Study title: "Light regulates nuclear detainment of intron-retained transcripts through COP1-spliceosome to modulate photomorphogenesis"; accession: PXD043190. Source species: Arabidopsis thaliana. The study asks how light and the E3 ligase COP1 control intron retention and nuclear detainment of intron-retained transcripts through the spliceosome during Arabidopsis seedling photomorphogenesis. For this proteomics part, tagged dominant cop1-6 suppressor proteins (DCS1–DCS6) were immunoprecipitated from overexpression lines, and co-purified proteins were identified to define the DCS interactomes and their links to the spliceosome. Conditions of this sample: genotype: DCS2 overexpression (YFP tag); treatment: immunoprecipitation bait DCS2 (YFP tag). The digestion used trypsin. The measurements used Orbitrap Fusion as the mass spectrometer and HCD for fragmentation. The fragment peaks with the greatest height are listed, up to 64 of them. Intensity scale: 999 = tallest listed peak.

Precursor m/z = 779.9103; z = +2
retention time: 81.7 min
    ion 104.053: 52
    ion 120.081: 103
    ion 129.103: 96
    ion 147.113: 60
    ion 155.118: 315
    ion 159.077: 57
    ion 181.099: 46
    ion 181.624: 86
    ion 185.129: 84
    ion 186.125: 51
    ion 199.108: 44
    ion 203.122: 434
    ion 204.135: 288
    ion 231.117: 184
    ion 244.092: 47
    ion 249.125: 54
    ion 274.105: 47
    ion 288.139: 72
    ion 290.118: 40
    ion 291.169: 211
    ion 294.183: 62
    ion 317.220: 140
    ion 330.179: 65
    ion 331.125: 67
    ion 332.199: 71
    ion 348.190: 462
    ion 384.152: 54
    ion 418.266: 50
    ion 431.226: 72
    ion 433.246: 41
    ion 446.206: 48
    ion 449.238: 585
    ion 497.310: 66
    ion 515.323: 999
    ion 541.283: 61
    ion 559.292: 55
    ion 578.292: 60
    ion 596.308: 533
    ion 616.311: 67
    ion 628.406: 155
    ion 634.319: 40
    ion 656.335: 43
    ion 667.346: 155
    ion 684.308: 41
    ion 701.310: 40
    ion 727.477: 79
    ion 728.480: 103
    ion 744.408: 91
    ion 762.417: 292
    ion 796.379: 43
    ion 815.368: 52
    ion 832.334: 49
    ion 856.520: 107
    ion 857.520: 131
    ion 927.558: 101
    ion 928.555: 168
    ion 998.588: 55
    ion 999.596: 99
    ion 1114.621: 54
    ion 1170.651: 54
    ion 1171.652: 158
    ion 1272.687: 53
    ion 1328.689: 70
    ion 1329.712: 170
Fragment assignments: 147.113 is y1, 204.135 is y2, 317.220 is y3, 418.266 is y4, 515.323 is y5, 628.406 is y6, 727.477 is y7, 856.520 is y8, 927.558 is y9, 998.588 is y10, 1170.651 is y12, 1328.689 is y14, 231.117 is b2, 288.139 is b3, 446.206 is b5, 832.334 is b9, 129.103 is y1-18, 186.125 is y2-18, 497.310 is y5-18, 656.335 is y14-17(2+), 203.122 is a2, 244.092 is internal GDA, 274.105 is internal TGD, 290.118 is internal MGT, 331.125 is internal GTGD, 104.053 is M immonium
Best candidate: VMGTGDAAEVIPTIGK
Probability correct: 0.99
Runners-up: none
Modifications: none
Error: -0.8 ppm
Explained intensity: 41%
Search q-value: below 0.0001
Precursor neutral mass: 1557.806 Da
Residues the ladder does not order: V1-M2